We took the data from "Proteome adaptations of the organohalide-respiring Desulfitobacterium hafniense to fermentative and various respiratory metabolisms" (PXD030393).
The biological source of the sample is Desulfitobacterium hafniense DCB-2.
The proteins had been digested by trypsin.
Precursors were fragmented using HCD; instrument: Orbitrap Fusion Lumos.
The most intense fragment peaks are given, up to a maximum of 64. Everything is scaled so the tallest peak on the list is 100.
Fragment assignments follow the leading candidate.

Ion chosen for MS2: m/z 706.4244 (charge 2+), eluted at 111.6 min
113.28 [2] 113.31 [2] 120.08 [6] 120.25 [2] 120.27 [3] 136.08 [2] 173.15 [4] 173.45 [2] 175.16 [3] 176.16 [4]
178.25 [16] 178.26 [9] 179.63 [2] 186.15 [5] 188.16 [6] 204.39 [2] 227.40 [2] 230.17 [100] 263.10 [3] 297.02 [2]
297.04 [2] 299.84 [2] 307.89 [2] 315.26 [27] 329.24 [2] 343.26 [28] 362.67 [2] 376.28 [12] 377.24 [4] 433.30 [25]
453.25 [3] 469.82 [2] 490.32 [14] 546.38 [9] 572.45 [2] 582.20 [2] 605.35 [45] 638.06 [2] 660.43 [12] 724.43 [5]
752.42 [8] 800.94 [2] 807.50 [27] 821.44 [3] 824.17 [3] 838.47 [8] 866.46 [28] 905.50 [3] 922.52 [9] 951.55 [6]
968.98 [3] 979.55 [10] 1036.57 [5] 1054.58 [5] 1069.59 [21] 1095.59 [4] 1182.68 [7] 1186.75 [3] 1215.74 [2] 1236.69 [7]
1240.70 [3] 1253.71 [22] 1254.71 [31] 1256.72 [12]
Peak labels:
376.28 y1
433.30 y2
546.38 y3
660.43 y4
807.50 y5
922.52 y6
1069.59 y7
343.26 b1
490.32 b2
605.35 b3
752.42 b4
866.46 b5
979.55 b6
1036.57 b7
905.50 y6-NH3
315.26 a1
724.43 a4
838.47 a5
951.55 a6
263.10 int. FD
120.08 imm. F
230.17 tag ion
Potential peptides:
* [+229.1629]-IFDFNLGK[+229.1629] | 99%
Elemental formula: C62[13C]8H108N12[15N]2O16 | Monoisotopic mass: 1410.8277 Da | Mass error: +4.6 ppm | Matched intensity: 67% | Protein match: Uncharacterized protein (Dhaf_0276, B8G0S5) | Residues the ladder does not order: none